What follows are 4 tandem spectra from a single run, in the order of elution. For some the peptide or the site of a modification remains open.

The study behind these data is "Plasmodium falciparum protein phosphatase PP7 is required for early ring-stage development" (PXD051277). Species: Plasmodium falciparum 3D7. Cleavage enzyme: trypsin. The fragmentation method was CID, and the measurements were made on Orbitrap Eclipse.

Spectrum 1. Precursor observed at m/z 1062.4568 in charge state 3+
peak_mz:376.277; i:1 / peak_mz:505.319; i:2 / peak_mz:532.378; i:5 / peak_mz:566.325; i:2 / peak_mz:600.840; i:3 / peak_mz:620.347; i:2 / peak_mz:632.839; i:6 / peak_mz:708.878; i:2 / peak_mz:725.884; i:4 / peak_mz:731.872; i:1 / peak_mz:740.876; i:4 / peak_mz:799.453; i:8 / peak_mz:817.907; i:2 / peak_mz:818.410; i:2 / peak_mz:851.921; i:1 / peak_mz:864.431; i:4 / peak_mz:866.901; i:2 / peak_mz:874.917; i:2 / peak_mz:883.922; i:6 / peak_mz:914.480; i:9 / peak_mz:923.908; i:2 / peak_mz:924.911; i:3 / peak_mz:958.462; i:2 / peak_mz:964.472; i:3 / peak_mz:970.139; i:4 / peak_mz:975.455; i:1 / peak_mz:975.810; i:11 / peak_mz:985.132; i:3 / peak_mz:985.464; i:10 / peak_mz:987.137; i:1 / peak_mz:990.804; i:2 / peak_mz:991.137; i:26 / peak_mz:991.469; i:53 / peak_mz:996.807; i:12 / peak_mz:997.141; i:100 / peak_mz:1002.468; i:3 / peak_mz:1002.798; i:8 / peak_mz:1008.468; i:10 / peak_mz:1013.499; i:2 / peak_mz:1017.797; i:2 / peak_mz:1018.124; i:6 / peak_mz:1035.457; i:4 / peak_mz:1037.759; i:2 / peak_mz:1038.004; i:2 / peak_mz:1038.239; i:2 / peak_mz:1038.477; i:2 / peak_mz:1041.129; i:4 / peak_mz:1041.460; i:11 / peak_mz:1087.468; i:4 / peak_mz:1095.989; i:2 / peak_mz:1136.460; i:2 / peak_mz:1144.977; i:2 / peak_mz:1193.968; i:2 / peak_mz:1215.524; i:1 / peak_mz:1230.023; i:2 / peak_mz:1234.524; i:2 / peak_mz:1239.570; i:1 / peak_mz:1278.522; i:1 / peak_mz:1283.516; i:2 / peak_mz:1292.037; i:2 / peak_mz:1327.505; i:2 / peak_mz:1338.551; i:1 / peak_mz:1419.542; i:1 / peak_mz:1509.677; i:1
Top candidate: [TMT6plex]-YNEIDK[TMT6plex]NDS[Phospho]DDS[Phospho]NASYDDEK[TMT6plex] as its M+1 isotope - leaning, 70%; [TMT6plex]-YNEIDK[TMT6plex]NDS[Phospho]DDSNAS[Phospho]YDDEK[TMT6plex] as its M+1 isotope - doubtful, 20%
Fragment assignments, taking the likeliest candidate:
peak_mz:376.277; i:1; assignment:y1 / peak_mz:505.319; i:2; assignment:y2 / peak_mz:532.378; i:5; assignment:none / peak_mz:566.325; i:2; assignment:none / peak_mz:600.840; i:3; assignment:none / peak_mz:620.347; i:2; assignment:y3 / peak_mz:632.839; i:6; assignment:none / peak_mz:708.878; i:2; assignment:none / peak_mz:725.884; i:4; assignment:b8^2 / peak_mz:731.872; i:1; assignment:none / peak_mz:740.876; i:4; assignment:none / peak_mz:799.453; i:8; assignment:none / peak_mz:817.907; i:2; assignment:b10-H3PO4^2 / peak_mz:818.410; i:2; assignment:b10-H3PO4^2 iso1 / peak_mz:851.921; i:1; assignment:none / peak_mz:864.431; i:4; assignment:b5 / peak_mz:866.901; i:2; assignment:b10^2 / peak_mz:874.917; i:2; assignment:none / peak_mz:883.922; i:6; assignment:none / peak_mz:914.480; i:9; assignment:none / peak_mz:923.908; i:2; assignment:none / peak_mz:924.911; i:3; assignment:none / peak_mz:958.462; i:2; assignment:none / peak_mz:964.472; i:3; assignment:none / peak_mz:970.139; i:4; assignment:none / peak_mz:975.455; i:1; assignment:none / peak_mz:975.810; i:11; assignment:none / peak_mz:985.132; i:3; assignment:none / peak_mz:985.464; i:10; assignment:y6 / peak_mz:987.137; i:1; assignment:none / peak_mz:990.804; i:2; assignment:none / peak_mz:991.137; i:26; assignment:none / peak_mz:991.469; i:53; assignment:none / peak_mz:996.807; i:12; assignment:none / peak_mz:997.141; i:100; assignment:none / peak_mz:1002.468; i:3; assignment:none / peak_mz:1002.798; i:8; assignment:none / peak_mz:1008.468; i:10; assignment:none / peak_mz:1013.499; i:2; assignment:none / peak_mz:1017.797; i:2; assignment:none / peak_mz:1018.124; i:6; assignment:none / peak_mz:1035.457; i:4; assignment:none / peak_mz:1037.759; i:2; assignment:none / peak_mz:1038.004; i:2; assignment:none / peak_mz:1038.239; i:2; assignment:none / peak_mz:1038.477; i:2; assignment:none / peak_mz:1041.129; i:4; assignment:none / peak_mz:1041.460; i:11; assignment:none / peak_mz:1087.468; i:4; assignment:none / peak_mz:1095.989; i:2; assignment:none / peak_mz:1136.460; i:2; assignment:none / peak_mz:1144.977; i:2; assignment:none / peak_mz:1193.968; i:2; assignment:none / peak_mz:1215.524; i:1; assignment:none / peak_mz:1230.023; i:2; assignment:none / peak_mz:1234.524; i:2; assignment:none / peak_mz:1239.570; i:1; assignment:y9-H3PO4 / peak_mz:1278.522; i:1; assignment:none / peak_mz:1283.516; i:2; assignment:none / peak_mz:1292.037; i:2; assignment:none / peak_mz:1327.505; i:2; assignment:none / peak_mz:1338.551; i:1; assignment:none / peak_mz:1419.542; i:1; assignment:none / peak_mz:1509.677; i:1; assignment:none

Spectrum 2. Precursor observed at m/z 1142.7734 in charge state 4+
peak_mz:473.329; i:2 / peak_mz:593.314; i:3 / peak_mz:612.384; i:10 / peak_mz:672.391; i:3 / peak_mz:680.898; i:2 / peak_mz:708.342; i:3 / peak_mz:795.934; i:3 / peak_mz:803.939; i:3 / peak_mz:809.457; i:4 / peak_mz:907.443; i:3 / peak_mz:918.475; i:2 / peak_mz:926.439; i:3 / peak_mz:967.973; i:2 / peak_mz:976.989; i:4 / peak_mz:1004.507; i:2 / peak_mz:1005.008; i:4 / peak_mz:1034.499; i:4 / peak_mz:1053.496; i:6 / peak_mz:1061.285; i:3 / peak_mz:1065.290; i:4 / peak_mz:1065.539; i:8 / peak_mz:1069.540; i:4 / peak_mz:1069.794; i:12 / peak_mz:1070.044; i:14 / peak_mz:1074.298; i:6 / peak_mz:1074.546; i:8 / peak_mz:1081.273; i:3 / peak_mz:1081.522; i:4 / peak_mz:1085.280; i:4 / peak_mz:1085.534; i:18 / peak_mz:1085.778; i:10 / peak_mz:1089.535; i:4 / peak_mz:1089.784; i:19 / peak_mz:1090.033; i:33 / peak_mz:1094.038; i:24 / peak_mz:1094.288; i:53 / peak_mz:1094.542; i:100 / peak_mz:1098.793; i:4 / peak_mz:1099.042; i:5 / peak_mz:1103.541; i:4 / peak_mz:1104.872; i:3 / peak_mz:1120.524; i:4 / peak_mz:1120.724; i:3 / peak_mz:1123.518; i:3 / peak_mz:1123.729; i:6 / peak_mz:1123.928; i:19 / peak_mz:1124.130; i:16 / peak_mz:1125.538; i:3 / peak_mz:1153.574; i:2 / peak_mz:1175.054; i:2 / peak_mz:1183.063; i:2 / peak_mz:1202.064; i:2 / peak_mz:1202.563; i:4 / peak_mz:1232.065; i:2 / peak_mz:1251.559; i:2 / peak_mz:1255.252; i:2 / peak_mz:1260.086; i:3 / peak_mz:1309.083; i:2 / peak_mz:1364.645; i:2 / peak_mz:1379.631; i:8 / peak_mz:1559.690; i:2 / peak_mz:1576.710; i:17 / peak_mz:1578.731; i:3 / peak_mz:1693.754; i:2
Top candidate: [TMT6plex]-K[TMT6plex]NS[Phospho]SNNNNNNTIVDIS[Phospho]DGDYT[Phospho]NDEEGTNK[TMT6plex]PK[TMT6plex] - doubtful, 30%; [TMT6plex]-K[TMT6plex]NSS[Phospho]NNNNNNTIVDIS[Phospho]DGDYT[Phospho]NDEEGTNK[TMT6plex]PK[TMT6plex] - doubtful, 25%; [TMT6plex]-K[TMT6plex]NSSNNNNNNT[Phospho]IVDIS[Phospho]DGDYT[Phospho]NDEEGTNK[TMT6plex]PK[TMT6plex] - doubtful, 10%; [TMT6plex]-K[TMT6plex]NS[Phospho]SNNNNNNTIVDIS[Phospho]DGDYTNDEEGT[Phospho]NK[TMT6plex]PK[TMT6plex] - doubtful, 5%
Fragment assignments, taking the likeliest candidate:
peak_mz:473.329; i:2; assignment:y2 / peak_mz:593.314; i:3; assignment:none / peak_mz:612.384; i:10; assignment:none / peak_mz:672.391; i:3; assignment:y8-NH3^2 / peak_mz:680.898; i:2; assignment:y8^2 / peak_mz:708.342; i:3; assignment:none / peak_mz:795.934; i:3; assignment:none / peak_mz:803.939; i:3; assignment:none / peak_mz:809.457; i:4; assignment:none / peak_mz:907.443; i:3; assignment:none / peak_mz:918.475; i:2; assignment:y12-H3PO4^2 / peak_mz:926.439; i:3; assignment:none / peak_mz:967.973; i:2; assignment:b13-H2O^2 / peak_mz:976.989; i:4; assignment:b13^2 / peak_mz:1004.507; i:2; assignment:y14-H3PO4^2 / peak_mz:1005.008; i:4; assignment:y14-H3PO4^2 iso1 / peak_mz:1034.499; i:4; assignment:b14^2 / peak_mz:1053.496; i:6; assignment:y14^2 / peak_mz:1061.285; i:3; assignment:none / peak_mz:1065.290; i:4; assignment:none / peak_mz:1065.539; i:8; assignment:none / peak_mz:1069.540; i:4; assignment:b5 / peak_mz:1069.794; i:12; assignment:none / peak_mz:1070.044; i:14; assignment:none / peak_mz:1074.298; i:6; assignment:none / peak_mz:1074.546; i:8; assignment:none / peak_mz:1081.273; i:3; assignment:none / peak_mz:1081.522; i:4; assignment:none / peak_mz:1085.280; i:4; assignment:none / peak_mz:1085.534; i:18; assignment:none / peak_mz:1085.778; i:10; assignment:none / peak_mz:1089.535; i:4; assignment:none / peak_mz:1089.784; i:19; assignment:none / peak_mz:1090.033; i:33; assignment:none / peak_mz:1094.038; i:24; assignment:none / peak_mz:1094.288; i:53; assignment:none / peak_mz:1094.542; i:100; assignment:none / peak_mz:1098.793; i:4; assignment:none / peak_mz:1099.042; i:5; assignment:none / peak_mz:1103.541; i:4; assignment:none / peak_mz:1104.872; i:3; assignment:none / peak_mz:1120.524; i:4; assignment:none / peak_mz:1120.724; i:3; assignment:none / peak_mz:1123.518; i:3; assignment:none / peak_mz:1123.729; i:6; assignment:none / peak_mz:1123.928; i:19; assignment:none / peak_mz:1124.130; i:16; assignment:none / peak_mz:1125.538; i:3; assignment:none / peak_mz:1153.574; i:2; assignment:none / peak_mz:1175.054; i:2; assignment:none / peak_mz:1183.063; i:2; assignment:b17-H3PO4^2 / peak_mz:1202.064; i:2; assignment:y17-H3PO4^2 / peak_mz:1202.563; i:4; assignment:y17-H3PO4^2 iso1 / peak_mz:1232.065; i:2; assignment:b17^2 / peak_mz:1251.559; i:2; assignment:b18-H2O^2 / peak_mz:1255.252; i:2; assignment:none / peak_mz:1260.086; i:3; assignment:none / peak_mz:1309.083; i:2; assignment:b19-H2O^2 / peak_mz:1364.645; i:2; assignment:none / peak_mz:1379.631; i:8; assignment:none / peak_mz:1559.690; i:2; assignment:none / peak_mz:1576.710; i:17; assignment:none / peak_mz:1578.731; i:3; assignment:none / peak_mz:1693.754; i:2; assignment:none

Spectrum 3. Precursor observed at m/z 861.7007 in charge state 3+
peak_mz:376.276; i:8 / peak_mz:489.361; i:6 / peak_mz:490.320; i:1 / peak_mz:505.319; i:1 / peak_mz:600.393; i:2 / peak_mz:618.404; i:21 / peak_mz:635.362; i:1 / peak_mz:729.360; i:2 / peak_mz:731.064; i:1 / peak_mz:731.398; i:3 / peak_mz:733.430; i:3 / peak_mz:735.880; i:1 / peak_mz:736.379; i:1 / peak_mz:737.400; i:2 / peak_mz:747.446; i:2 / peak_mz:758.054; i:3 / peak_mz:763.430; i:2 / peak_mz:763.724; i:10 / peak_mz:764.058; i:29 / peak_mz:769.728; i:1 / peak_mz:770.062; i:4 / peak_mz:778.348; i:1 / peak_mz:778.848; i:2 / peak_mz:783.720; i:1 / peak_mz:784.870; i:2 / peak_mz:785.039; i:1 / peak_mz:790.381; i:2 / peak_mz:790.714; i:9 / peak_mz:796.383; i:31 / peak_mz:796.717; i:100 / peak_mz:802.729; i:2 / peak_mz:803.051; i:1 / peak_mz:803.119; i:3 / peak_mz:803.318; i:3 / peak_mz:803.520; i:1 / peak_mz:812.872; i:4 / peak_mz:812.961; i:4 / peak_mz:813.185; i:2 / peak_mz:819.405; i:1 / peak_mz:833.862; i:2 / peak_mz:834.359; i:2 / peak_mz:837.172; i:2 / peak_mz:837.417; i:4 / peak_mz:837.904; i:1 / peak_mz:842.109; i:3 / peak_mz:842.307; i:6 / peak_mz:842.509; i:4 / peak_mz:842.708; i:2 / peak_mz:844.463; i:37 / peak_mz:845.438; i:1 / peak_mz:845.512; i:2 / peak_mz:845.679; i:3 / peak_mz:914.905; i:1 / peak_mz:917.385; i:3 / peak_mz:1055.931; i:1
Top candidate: [TMT6plex]-EYIS[Phospho]DS[Phospho]NK[TMT6plex]S[Phospho]GFS[Phospho]NK[TMT6plex] - fairly confident, 85%
Intensity explained: 8%
Bonds covered: 5 of 13
Stretches of unproven order: E1-I3, S4-D5, S6-K8, S9-S12
Fragment assignments:
peak_mz:376.276; i:8; assignment:y1 / peak_mz:489.361; i:6; assignment:none / peak_mz:490.320; i:1; assignment:y2 / peak_mz:505.319; i:1; assignment:none / peak_mz:600.393; i:2; assignment:none / peak_mz:618.404; i:21; assignment:none / peak_mz:635.362; i:1; assignment:b3 / peak_mz:729.360; i:2; assignment:b8-H3PO4^2 / peak_mz:731.064; i:1; assignment:none / peak_mz:731.398; i:3; assignment:none / peak_mz:733.430; i:3; assignment:none / peak_mz:735.880; i:1; assignment:none / peak_mz:736.379; i:1; assignment:none / peak_mz:737.400; i:2; assignment:none / peak_mz:747.446; i:2; assignment:none / peak_mz:758.054; i:3; assignment:none / peak_mz:763.430; i:2; assignment:y5-H3PO4 / peak_mz:763.724; i:10; assignment:none / peak_mz:764.058; i:29; assignment:none / peak_mz:769.728; i:1; assignment:none / peak_mz:770.062; i:4; assignment:none / peak_mz:778.348; i:1; assignment:b8^2 / peak_mz:778.848; i:2; assignment:b8^2 iso1 / peak_mz:783.720; i:1; assignment:none / peak_mz:784.870; i:2; assignment:y9-H3PO4^2 / peak_mz:785.039; i:1; assignment:none / peak_mz:790.381; i:2; assignment:none / peak_mz:790.714; i:9; assignment:none / peak_mz:796.383; i:31; assignment:none / peak_mz:796.717; i:100; assignment:none / peak_mz:802.729; i:2; assignment:none / peak_mz:803.051; i:1; assignment:none / peak_mz:803.119; i:3; assignment:none / peak_mz:803.318; i:3; assignment:none / peak_mz:803.520; i:1; assignment:none / peak_mz:812.872; i:4; assignment:none / peak_mz:812.961; i:4; assignment:none / peak_mz:813.185; i:2; assignment:none / peak_mz:819.405; i:1; assignment:b5-H3PO4 / peak_mz:833.862; i:2; assignment:y9^2 / peak_mz:834.359; i:2; assignment:y9^2 iso1 / peak_mz:837.172; i:2; assignment:none / peak_mz:837.417; i:4; assignment:none / peak_mz:837.904; i:1; assignment:none / peak_mz:842.109; i:3; assignment:none / peak_mz:842.307; i:6; assignment:none / peak_mz:842.509; i:4; assignment:none / peak_mz:842.708; i:2; assignment:none / peak_mz:844.463; i:37; assignment:none / peak_mz:845.438; i:1; assignment:none / peak_mz:845.512; i:2; assignment:none / peak_mz:845.679; i:3; assignment:none / peak_mz:914.905; i:1; assignment:b11-H3PO4^2 / peak_mz:917.385; i:3; assignment:b5 / peak_mz:1055.931; i:1; assignment:none

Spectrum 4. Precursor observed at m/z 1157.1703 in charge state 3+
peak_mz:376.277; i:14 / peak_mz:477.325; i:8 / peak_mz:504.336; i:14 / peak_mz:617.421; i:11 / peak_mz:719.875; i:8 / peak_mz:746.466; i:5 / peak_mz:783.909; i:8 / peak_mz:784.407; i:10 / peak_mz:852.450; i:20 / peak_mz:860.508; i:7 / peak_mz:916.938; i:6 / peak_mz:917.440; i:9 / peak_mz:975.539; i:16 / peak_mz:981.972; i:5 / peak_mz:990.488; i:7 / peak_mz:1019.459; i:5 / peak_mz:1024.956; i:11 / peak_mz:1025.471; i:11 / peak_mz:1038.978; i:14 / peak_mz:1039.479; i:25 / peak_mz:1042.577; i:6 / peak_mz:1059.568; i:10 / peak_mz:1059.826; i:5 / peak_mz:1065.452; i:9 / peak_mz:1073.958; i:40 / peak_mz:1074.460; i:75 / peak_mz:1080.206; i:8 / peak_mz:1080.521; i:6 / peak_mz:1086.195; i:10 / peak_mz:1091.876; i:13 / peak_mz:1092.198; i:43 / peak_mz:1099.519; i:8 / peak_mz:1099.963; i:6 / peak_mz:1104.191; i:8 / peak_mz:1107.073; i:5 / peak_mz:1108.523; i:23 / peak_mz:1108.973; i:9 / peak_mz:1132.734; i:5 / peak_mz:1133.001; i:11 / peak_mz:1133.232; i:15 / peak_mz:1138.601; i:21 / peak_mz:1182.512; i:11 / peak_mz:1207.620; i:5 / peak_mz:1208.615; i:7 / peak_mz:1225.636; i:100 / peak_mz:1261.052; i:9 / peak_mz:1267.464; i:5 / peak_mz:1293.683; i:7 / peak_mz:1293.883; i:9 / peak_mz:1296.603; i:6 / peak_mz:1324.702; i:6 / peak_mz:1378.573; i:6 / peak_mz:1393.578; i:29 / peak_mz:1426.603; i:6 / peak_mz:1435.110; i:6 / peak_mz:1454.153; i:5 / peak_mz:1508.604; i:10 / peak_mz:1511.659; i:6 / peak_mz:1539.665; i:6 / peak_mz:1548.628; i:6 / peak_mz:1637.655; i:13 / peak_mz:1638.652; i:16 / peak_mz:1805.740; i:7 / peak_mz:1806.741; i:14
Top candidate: [TMT6plex]-YYNS[Phospho]IS[Phospho]YIDES[Phospho]VQNVSYDNEIQK[TMT6plex] - leaning, 75%; [TMT6plex]-Y[Phospho]YNS[Phospho]ISYIDES[Phospho]VQNVSYDNEIQK[TMT6plex] - doubtful, 10%; [TMT6plex]-Y[Phospho]YNSIS[Phospho]YIDES[Phospho]VQNVSYDNEIQK[TMT6plex] - doubtful, 10%
Fragment assignments, taking the likeliest candidate:
peak_mz:376.277; i:14; assignment:y1 / peak_mz:477.325; i:8; assignment:none / peak_mz:504.336; i:14; assignment:y2 / peak_mz:617.421; i:11; assignment:y3 / peak_mz:719.875; i:8; assignment:y10^2 / peak_mz:746.466; i:5; assignment:y4 / peak_mz:783.909; i:8; assignment:y11^2 / peak_mz:784.407; i:10; assignment:y11^2 iso1 / peak_mz:852.450; i:20; assignment:b5-H3PO4 / peak_mz:860.508; i:7; assignment:y5 / peak_mz:916.938; i:6; assignment:y13^2 / peak_mz:917.440; i:9; assignment:y13^2 iso1 / peak_mz:975.539; i:16; assignment:y6 / peak_mz:981.972; i:5; assignment:none / peak_mz:990.488; i:7; assignment:none / peak_mz:1019.459; i:5; assignment:b6-H3PO4 / peak_mz:1024.956; i:11; assignment:none / peak_mz:1025.471; i:11; assignment:none / peak_mz:1038.978; i:14; assignment:y15^2 / peak_mz:1039.479; i:25; assignment:y15^2 iso1 / peak_mz:1042.577; i:6; assignment:none / peak_mz:1059.568; i:10; assignment:none / peak_mz:1059.826; i:5; assignment:none / peak_mz:1065.452; i:9; assignment:none / peak_mz:1073.958; i:40; assignment:none / peak_mz:1074.460; i:75; assignment:none / peak_mz:1080.206; i:8; assignment:none / peak_mz:1080.521; i:6; assignment:none / peak_mz:1086.195; i:10; assignment:none / peak_mz:1091.876; i:13; assignment:none / peak_mz:1092.198; i:43; assignment:none / peak_mz:1099.519; i:8; assignment:none / peak_mz:1099.963; i:6; assignment:none / peak_mz:1104.191; i:8; assignment:none / peak_mz:1107.073; i:5; assignment:none / peak_mz:1108.523; i:23; assignment:none / peak_mz:1108.973; i:9; assignment:none / peak_mz:1132.734; i:5; assignment:none / peak_mz:1133.001; i:11; assignment:none / peak_mz:1133.232; i:15; assignment:none / peak_mz:1138.601; i:21; assignment:y7 / peak_mz:1182.512; i:11; assignment:b7-H3PO4 / peak_mz:1207.620; i:5; assignment:y8-H2O / peak_mz:1208.615; i:7; assignment:y8-NH3 / peak_mz:1225.636; i:100; assignment:y8 / peak_mz:1261.052; i:9; assignment:none / peak_mz:1267.464; i:5; assignment:none / peak_mz:1293.683; i:7; assignment:none / peak_mz:1293.883; i:9; assignment:none / peak_mz:1296.603; i:6; assignment:none / peak_mz:1324.702; i:6; assignment:y9 / peak_mz:1378.573; i:6; assignment:none / peak_mz:1393.578; i:29; assignment:b8 / peak_mz:1426.603; i:6; assignment:none / peak_mz:1435.110; i:6; assignment:none / peak_mz:1454.153; i:5; assignment:none / peak_mz:1508.604; i:10; assignment:b9 / peak_mz:1511.659; i:6; assignment:none / peak_mz:1539.665; i:6; assignment:b10-H3PO4 / peak_mz:1548.628; i:6; assignment:none / peak_mz:1637.655; i:13; assignment:b10 / peak_mz:1638.652; i:16; assignment:b10 iso1 / peak_mz:1805.740; i:7; assignment:b12-H3PO4 / peak_mz:1806.741; i:14; assignment:b12-H3PO4 iso1